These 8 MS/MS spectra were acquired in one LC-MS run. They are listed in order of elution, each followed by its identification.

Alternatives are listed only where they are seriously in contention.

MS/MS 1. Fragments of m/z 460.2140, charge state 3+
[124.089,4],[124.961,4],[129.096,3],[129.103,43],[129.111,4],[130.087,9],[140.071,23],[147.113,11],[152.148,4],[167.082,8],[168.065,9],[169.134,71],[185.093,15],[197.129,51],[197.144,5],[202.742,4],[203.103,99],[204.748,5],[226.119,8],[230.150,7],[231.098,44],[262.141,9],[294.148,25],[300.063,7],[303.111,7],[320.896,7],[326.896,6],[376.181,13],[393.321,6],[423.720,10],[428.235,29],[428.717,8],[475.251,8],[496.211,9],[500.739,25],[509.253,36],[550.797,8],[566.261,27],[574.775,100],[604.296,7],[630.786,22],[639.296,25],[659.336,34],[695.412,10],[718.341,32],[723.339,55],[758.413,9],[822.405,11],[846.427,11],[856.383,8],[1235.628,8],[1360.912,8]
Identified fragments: y1-H2O 129.103 | y1-NH3 130.087 | y1 147.113 | a2 203.103 | b2 231.098 | y2 262.141 | internal MGN 303.111 | y3 376.181 | y7++ 423.720 | y4 475.251 | y9-NH3++ 500.739 | y9++ 509.253 | y10-NH3++ 566.261 | y10++ 574.775 | y5 604.296 | y11-NH3++ 630.786 | y11++ 639.296 | y6 718.341 | y7 846.427
Likeliest peptide: TEMGNKNEVNDK
How sure: 0.99

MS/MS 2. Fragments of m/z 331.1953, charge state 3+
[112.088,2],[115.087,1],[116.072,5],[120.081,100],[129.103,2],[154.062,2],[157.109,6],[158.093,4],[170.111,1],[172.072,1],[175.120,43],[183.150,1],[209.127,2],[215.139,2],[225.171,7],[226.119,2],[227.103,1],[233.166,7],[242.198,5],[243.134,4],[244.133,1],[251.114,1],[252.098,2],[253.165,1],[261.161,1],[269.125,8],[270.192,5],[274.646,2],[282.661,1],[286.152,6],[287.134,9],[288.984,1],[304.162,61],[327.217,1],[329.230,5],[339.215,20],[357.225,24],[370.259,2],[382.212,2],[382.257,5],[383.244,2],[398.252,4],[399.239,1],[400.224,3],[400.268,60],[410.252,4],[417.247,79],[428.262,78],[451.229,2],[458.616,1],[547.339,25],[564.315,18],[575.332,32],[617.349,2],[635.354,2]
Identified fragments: imm(R-NH3) 112.088 | imm(F) 120.081 | y1-H2O 157.109 | y1-NH3 158.093 | b3-H2O++ 170.111 | y1 175.120 | y3++ 209.127 | internal IE-CO 215.139 | internal FI-CO 233.166 | a2 242.198 | internal IE 243.134 | b2-NH3 253.165 | internal FI 261.161 | b2 270.192 | y4++ 282.661 | y2-H2O 286.152 | y2-NH3 287.134 | y2 304.162 | a3 329.230 | b3-H2O 339.215 | b3 357.225 | y3-H2O 399.239 | y3-NH3 400.224 | a4 400.268 | b4-H2O 410.252 | y3 417.247 | b4 428.262 | a5 547.339 | y4 564.315 | b5 575.332 | y5 635.354
Likeliest peptide: RISAFIER
How sure: 0.99

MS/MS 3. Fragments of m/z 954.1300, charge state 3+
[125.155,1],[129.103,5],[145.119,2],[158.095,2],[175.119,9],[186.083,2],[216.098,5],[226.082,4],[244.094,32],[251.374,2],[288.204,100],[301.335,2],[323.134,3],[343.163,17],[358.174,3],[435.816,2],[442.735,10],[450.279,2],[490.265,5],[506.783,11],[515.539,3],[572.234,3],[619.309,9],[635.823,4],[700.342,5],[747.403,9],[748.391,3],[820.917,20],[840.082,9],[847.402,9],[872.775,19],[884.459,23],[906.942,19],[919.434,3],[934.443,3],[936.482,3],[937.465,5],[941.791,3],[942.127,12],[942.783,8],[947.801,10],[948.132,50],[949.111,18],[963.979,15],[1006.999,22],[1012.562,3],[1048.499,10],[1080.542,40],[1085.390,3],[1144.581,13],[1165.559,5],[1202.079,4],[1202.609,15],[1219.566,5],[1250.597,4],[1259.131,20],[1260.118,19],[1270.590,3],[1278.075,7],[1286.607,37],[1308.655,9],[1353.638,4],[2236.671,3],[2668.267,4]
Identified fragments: y1-NH3 158.095 | y1 175.119 | a2 216.098 | b2-H2O 226.082 | b2 244.094 | y2 288.204 | b3 343.163 | internal NDK 358.174 | y7++ 442.735 | y4 490.265 | y8++ 506.783 | b5 572.234 | y5 619.309 | y10++ 635.823 | y11++ 700.342 | y6 747.403 | y13++ 820.917 | b7 847.402 | y22+++ 872.775 | y7 884.459 | y15++ 906.942 | b8 934.443 | precursor-H2O+++ 947.801 | precursor-NH3+++ 948.132 | y17++ 1006.999 | y8 1012.562 | b18-NH3++ 1048.499 | y18++ 1080.542 | y19++ 1144.581 | y20++ 1202.079 | b11 1219.566 | y21-NH3++ 1250.597 | y21++ 1259.131 | b22-NH3++ 1278.075 | b22++ 1286.607 | y22++ 1308.655 | b23-NH3 2668.267
Likeliest peptide: NEVNDKFSIGDLQEEEKHKESDLR as its M+1 isotope
How sure: 0.90

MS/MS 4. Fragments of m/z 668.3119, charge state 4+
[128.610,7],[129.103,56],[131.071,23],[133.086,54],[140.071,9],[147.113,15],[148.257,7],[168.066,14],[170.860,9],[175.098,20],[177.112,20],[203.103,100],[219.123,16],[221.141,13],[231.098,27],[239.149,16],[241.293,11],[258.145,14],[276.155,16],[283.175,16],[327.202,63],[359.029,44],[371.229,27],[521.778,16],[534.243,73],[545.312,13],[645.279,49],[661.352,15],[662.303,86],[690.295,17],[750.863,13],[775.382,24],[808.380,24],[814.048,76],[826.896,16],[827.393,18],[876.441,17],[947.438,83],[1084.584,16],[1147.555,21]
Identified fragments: y1-H2O 129.103 | y1 147.113 | y3++ 203.103 | b2 231.098 | y2-H2O 258.145 | y2 276.155 | y4 534.243 | y5-NH3 645.279 | y5 662.303 | y6 775.382 | y21+++ 814.048 | y8 947.438 | y10 1147.555
Likeliest peptide: TEM[Oxidation]GNKNEVNDKFSIGDLQEEEK
How sure: 0.90

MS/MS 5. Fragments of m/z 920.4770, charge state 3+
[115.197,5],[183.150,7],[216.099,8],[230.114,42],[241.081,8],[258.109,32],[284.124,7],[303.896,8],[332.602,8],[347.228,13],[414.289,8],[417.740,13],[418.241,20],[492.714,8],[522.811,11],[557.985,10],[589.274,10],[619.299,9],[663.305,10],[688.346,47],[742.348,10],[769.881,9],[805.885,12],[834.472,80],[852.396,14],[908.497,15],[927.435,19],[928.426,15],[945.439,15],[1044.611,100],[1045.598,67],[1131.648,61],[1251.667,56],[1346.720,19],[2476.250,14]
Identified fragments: internal SQ 216.099 | a2 230.114 | b2-NH3 241.081 | b2 258.109 | internal EPG 284.124 | y3 347.228 | y7++ 417.740 | y9++ 522.811 | internal PGEAPH 589.274 | b14-NH3++ 663.305 | b16-NH3++ 742.348 | b17-H2O++ 805.885 | y7 834.472 | b9-H2O 927.435 | b9-NH3 928.426 | b9 945.439 | y9 1044.611 | y10 1131.648 | y25++ 1251.667 | y12 1346.720
Likeliest peptide: QEPGEAPHVPATGAASQSPLPQYVTVK
How sure: 0.90

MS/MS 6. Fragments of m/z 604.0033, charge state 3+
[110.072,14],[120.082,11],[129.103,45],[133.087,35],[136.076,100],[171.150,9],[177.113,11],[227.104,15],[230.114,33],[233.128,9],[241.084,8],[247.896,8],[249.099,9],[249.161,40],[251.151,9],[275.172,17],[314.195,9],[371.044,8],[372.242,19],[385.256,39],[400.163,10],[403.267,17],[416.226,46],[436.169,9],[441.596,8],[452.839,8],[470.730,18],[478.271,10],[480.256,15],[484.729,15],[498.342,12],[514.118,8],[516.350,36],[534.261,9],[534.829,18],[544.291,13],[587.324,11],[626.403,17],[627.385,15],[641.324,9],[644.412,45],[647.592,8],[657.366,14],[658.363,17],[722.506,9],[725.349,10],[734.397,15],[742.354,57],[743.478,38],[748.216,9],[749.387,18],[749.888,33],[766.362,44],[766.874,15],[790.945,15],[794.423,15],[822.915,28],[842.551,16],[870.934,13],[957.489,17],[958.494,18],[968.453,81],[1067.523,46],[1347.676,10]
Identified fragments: imm(H) 110.072 | imm(F) 120.082 | y1-H2O 129.103 | internal PE 227.104 | b2 230.114 | internal IH 251.151 | y3 275.172 | y6-NH3++ 314.195 | y7++ 372.242 | y4-H2O 385.256 | internal HFD 400.163 | y4 403.267 | b4 480.256 | b8++ 484.729 | y5 516.350 | b9++ 534.261 | y10++ 534.829 | y6-NH3 627.385 | y6 644.412 | y12-NH3++ 657.366 | y13++ 734.397 | b6 742.354 | y7 743.478 | y14++ 790.945 | y8 842.551 | b8 968.453 | b9 1067.523
Likeliest peptide: TQIHFDPEVVQIKAGK
How sure: 0.99

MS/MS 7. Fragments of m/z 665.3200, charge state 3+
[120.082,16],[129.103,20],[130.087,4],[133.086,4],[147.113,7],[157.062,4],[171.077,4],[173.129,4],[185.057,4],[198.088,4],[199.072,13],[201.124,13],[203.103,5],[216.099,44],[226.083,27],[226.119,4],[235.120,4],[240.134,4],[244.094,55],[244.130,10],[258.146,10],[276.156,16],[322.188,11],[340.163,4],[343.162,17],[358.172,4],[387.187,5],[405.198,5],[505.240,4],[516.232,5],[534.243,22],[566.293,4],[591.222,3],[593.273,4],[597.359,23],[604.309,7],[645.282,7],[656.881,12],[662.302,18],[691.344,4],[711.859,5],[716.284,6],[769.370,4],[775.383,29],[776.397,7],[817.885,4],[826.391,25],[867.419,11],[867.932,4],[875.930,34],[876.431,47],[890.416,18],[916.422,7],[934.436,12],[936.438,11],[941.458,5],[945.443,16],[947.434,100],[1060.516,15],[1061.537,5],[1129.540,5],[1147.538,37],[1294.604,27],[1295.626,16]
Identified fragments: imm(F) 120.082 | y1-H2O 129.103 | y1-NH3 130.087 | y1 147.113 | internal SI-CO 173.129 | internal SI 201.124 | y3++ 203.103 | a2 216.099 | b2-H2O 226.083 | b2 244.094 | internal DK 244.130 | y2-H2O 258.146 | y2 276.156 | b3 343.162 | internal NDK 358.172 | y3-H2O 387.187 | y3 405.198 | internal NDKF 505.240 | y4-H2O 516.232 | y4 534.243 | y5-NH3 645.282 | y5 662.302 | y12++ 711.859 | y13++ 769.370 | y6 775.383 | y14-NH3++ 817.885 | y14++ 826.391 | y15-NH3++ 867.419 | y15++ 875.930 | y15++ iso1 876.431 | y7 890.416 | b8-H2O 916.422 | b8 934.436 | y8 947.434 | y9 1060.516 | y10-H2O 1129.540 | y10 1147.538 | y11 1294.604
Likeliest peptide: NEVNDKFSIGDLQEEEK
How sure: 0.99

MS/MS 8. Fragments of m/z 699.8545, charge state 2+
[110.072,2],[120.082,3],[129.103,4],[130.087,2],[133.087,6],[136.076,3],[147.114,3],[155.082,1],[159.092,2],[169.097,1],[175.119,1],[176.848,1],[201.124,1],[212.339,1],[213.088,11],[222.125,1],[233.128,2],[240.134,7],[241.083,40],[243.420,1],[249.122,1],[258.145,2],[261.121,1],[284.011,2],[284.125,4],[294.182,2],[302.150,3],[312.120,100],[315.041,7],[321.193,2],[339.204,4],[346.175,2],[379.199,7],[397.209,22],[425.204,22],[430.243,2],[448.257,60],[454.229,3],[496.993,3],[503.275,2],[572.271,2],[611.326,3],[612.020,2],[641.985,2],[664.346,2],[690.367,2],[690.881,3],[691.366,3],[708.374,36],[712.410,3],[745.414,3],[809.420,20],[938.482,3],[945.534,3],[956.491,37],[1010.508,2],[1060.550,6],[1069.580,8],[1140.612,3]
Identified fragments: imm(F) 120.082 | y1-H2O 129.103 | y1-NH3 130.087 | imm(Y) 136.076 | y1 147.114 | internal PG 155.082 | b2-H2O 241.083 | internal FT 249.122 | y2 294.182 | internal PGF 302.150 | b3-H2O 312.120 | y6-NH3++ 346.175 | b4-H2O 425.204 | y4 448.257 | b5-H2O 572.271 | y5 611.326 | y6 708.374 | y7 809.420 | y8-H2O 938.482 | y8 956.491 | y9 1069.580 | y10 1140.612
Likeliest peptide: [Acetyl]-TDAIFTPYPGFK
How sure: 0.99

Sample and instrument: The biological source of the sample is Homo sapiens. The enzyme used for digestion was trypsin. Tandem mass spectra were obtained by HCD.